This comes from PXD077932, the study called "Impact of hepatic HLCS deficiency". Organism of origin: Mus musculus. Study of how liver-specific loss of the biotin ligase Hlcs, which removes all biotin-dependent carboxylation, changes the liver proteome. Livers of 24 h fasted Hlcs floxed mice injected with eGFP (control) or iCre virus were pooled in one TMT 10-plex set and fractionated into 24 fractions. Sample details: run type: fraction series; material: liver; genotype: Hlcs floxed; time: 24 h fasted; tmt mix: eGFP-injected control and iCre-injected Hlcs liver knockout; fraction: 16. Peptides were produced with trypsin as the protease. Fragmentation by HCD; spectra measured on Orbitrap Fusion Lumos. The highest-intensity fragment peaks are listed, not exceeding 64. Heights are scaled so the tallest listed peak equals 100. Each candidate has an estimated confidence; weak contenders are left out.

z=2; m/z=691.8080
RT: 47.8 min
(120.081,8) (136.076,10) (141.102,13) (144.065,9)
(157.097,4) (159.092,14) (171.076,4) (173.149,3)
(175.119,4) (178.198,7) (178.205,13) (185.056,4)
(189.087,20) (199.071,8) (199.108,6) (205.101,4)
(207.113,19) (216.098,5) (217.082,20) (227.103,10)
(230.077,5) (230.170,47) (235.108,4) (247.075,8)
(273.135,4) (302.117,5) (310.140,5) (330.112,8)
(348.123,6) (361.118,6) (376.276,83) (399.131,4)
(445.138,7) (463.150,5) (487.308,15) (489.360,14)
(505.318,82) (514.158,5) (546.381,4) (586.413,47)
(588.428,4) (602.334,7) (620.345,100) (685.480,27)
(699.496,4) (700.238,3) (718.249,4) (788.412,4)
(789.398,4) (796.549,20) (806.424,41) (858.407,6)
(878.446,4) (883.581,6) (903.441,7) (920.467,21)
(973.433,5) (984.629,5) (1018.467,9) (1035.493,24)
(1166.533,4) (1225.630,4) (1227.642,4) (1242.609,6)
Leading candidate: DTMDNWDEK(+229.16)
Match confidence: secure
Molecular formula: C55[13C]4H88N13[15N]O22S
Error: -0.6 ppm
Intensity explained: 64%
Bonds covered: 7 of 8
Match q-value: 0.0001
Organism: Mus musculus
Measured neutral mass: 1381.601 Da
Labelled peaks:
* 159.092 = imm W
* 189.087 = a2
* 199.071 = b2-H2O
* 217.082 = b2
* 230.077 = DN internal
* 230.170 = whole tag
* 247.075 = MD internal
* 330.112 = b3-H2O
* 348.123 = b3
* 361.118 = MDN internal
* 376.276 = y1
* 445.138 = b4-H2O
* 463.150 = b4
* 487.308 = y2-H2O
* 505.318 = y2
* 602.334 = y3-H2O
* 620.345 = y3
* 788.412 = y4-H2O
* 789.398 = y4-NH3
* 806.424 = y4
* 903.441 = y5-NH3
* 920.467 = y5
* 1018.467 = y6-NH3
* 1035.493 = y6
* 1166.533 = y7